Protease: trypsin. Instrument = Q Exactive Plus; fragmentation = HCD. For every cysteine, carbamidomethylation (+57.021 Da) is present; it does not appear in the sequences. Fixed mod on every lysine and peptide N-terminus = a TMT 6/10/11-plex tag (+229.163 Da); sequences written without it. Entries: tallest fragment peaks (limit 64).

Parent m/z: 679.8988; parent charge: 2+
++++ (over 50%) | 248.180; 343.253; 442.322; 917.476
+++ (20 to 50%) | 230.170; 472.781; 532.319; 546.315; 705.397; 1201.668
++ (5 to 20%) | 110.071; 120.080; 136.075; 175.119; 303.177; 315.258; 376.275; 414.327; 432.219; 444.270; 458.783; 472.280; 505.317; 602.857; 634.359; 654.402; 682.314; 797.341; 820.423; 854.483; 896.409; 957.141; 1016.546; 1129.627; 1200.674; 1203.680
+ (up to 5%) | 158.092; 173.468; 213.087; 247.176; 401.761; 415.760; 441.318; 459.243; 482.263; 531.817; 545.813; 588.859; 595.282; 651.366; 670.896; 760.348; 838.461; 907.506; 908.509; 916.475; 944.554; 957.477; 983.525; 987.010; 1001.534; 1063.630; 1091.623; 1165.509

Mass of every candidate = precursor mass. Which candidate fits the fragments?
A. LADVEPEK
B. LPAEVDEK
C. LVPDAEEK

Option C: LVPDAEEK.

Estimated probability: 99%
What each peak is:
213.09,int. PD
230.17,whole tag
315.26,a1
343.25,b1
376.28,y1
414.33,a2
442.32,b2
459.24,y6++
505.32,y2
634.36,y3
654.40,b4
670.90,prec-H2O++
705.40,y4
820.42,y5
854.48,b6
917.48,y6
983.53,b7
1016.55,y7